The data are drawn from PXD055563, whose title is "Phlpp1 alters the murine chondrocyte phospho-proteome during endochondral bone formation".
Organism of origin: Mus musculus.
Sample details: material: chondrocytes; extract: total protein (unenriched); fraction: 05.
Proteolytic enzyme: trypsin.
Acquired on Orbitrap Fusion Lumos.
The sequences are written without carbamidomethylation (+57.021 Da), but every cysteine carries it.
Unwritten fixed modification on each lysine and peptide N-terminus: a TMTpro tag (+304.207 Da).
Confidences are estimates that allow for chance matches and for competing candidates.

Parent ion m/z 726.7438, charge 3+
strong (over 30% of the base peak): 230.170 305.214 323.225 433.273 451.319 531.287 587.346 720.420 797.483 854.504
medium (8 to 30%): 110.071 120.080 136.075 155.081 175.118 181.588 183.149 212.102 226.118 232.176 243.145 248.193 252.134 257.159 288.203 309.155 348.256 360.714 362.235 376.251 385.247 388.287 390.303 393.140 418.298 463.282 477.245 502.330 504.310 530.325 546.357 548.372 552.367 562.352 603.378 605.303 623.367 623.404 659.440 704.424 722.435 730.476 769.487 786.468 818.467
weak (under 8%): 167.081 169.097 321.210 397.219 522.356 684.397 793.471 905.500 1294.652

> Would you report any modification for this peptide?
No, none to report.

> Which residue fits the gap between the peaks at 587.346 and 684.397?
The residue matching the gap of 97.051 is proline (P), residue mass 97.053.

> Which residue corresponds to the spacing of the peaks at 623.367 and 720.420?
For a gap of 97.053, the match is proline (P), with residue mass 97.053.

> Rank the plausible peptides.
GPAGPIGPPGPAGQPGDK, almost certain

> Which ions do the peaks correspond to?
m/z 451.319: y1
m/z 623.367: y3
m/z 720.420: y4
m/z 360.714: y4²⁺
m/z 905.500: y6
m/z 362.235: b1
m/z 530.325: b3
m/z 587.346: b4
m/z 684.397: b5
m/z 797.483: b6
m/z 854.504: b7
m/z 502.330: a3
m/z 769.487: a6
m/z 226.118: int. PAG
m/z 252.134: int. GPP
m/z 309.155: int. GPPG
m/z 477.245: int. PPGPAG
m/z 305.214: whole tag

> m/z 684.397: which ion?
Identity of m/z 684.397: b5 - the first 5 residues (GPAGP), charge 1+.

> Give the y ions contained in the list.
y1, y3, y4 and y6.

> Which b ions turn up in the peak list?
b1, b3, b4, b5, b6 and b7.

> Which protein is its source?
Collagen alpha-1(III) chain (Col3a1, P08121), residues 761 to 778.